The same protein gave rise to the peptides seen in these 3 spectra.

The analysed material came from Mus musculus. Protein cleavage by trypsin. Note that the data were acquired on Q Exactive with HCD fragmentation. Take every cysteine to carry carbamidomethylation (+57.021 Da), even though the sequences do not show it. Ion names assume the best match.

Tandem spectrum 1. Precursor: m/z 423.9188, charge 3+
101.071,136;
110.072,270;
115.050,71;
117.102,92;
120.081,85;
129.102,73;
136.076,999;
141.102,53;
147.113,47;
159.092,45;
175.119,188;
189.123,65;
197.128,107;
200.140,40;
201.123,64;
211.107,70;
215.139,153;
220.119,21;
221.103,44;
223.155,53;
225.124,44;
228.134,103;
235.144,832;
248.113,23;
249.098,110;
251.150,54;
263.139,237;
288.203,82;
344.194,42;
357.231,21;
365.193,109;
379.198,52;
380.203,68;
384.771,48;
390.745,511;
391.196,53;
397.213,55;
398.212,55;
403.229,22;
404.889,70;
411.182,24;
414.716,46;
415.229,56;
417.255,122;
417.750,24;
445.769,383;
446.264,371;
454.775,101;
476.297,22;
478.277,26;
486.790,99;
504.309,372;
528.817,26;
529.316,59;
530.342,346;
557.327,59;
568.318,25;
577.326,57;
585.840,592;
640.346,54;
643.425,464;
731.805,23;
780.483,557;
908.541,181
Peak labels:
ion	m/z
y1 +R	175.12
y2 +K[GG]	417.26
y3 +L	530.34
y4 +L	643.43
y5 +H	780.48
y5(2+)	390.75
y6 +Q	908.54
y6(2+)	454.78
y7(2+) +V	504.31
y8(2+) +Y	585.84
b2 +VY	263.14
y6-NH3(2+)	446.26
y8-NH3(2+)	577.33
b3-H2O	344.19
a2	235.14
internal VQ-CO	200.14
internal HL-CO	223.16
internal VQ	228.13
internal HL	251.15
internal VQH	365.19
internal YVQ	391.20
internal VQHL	478.28
immonium Q	101.07
immonium H	110.07
immonium Y	136.08
Suggested sequence: VYVQHLLK[GG]R
Estimated confidence: 99%

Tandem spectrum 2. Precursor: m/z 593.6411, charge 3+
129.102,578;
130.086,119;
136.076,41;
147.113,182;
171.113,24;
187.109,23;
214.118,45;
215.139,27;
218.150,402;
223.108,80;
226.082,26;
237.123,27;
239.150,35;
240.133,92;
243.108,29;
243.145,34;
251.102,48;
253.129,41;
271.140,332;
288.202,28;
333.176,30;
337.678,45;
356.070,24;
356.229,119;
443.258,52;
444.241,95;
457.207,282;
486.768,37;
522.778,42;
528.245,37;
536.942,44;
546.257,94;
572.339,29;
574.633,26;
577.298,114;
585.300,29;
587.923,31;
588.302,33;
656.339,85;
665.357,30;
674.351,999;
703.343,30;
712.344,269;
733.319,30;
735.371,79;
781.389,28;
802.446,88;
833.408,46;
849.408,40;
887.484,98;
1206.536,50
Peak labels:
ion	m/z
y1 +K	147.11
y2 +A	218.15
y3 +D	333.18
y5 +PF	577.30
y6 +P	674.35
y6(2+)	337.68
y7 +K	802.45
y9(2+) +NQ	522.78
y12(2+) +SYE	712.34
y13(2+) +K[GG]	833.41
b2 +LK[GG]	356.23
b3 +S	443.26
b5 +YE	735.37
b6 +N	849.41
b12(2+)	781.39
y1-H2O	129.10
y1-NH3	130.09
y6-H2O	656.34
y12-H2O(2+)	703.34
internal SY-CO	223.11
internal NQ	243.11
internal SY	251.10
internal PPFD	457.21
internal PPFDA	528.25
immonium Y	136.08
Suggested sequence: LK[GG]SYENQKPPFDAK
Estimated confidence: 99%

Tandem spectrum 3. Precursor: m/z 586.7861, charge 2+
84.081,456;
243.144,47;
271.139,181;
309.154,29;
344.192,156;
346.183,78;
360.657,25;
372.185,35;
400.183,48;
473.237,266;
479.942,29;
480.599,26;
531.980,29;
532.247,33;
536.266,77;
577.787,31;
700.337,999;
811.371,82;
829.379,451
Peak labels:
ion	m/z
y3 +NGR	346.18
y5 +GE	532.25
y7 +PA	700.34
y8 +E	829.38
y9(2+) +K[GG]	536.27
b2 +TK[GG]	344.19
b3 +E	473.24
y8-H2O	811.37
internal K[GG]E	372.19
Suggested sequence: TK[GG]EPAGENGR
Estimated confidence: 99%

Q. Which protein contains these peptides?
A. NADPH--cytochrome P450 reductase (Por, P37040).

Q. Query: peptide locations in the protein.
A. LKSYENQKPPFDAK (266-279), TKEPAGENGR (496-505), VYVQHLLKR (603-611).

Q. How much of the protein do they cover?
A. 5% coverage, from 33 of 678 residues.